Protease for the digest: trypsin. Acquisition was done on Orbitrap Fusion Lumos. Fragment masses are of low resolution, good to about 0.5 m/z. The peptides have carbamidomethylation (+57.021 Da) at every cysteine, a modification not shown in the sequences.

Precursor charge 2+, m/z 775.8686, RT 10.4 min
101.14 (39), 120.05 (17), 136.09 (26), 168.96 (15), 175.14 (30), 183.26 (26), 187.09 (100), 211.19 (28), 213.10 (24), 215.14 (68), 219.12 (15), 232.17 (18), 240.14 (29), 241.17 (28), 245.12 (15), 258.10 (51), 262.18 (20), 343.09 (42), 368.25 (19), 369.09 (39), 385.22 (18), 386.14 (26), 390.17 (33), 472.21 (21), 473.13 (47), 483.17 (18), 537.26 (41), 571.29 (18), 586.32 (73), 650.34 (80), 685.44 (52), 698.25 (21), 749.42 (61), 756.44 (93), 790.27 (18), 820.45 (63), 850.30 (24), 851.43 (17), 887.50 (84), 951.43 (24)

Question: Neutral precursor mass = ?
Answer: It comes to 1549.723 Da, via (m/z − 1.00728) × 2.

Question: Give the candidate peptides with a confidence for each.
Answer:
  DVQEQMAVLM(+15.99)QSR | 0.99

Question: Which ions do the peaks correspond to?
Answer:
175.14 → y1+
187.09 → a2+
215.14 → b2+
245.12 → y2-NH3+
262.18 → y2+
343.09 → b3+
390.17 → y3+
472.21 → b4+
537.26 → y4+
650.34 → y5+
749.42 → y6+
820.45 → y7+
951.43 → y8+

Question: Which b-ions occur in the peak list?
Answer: b2, b3 and b4.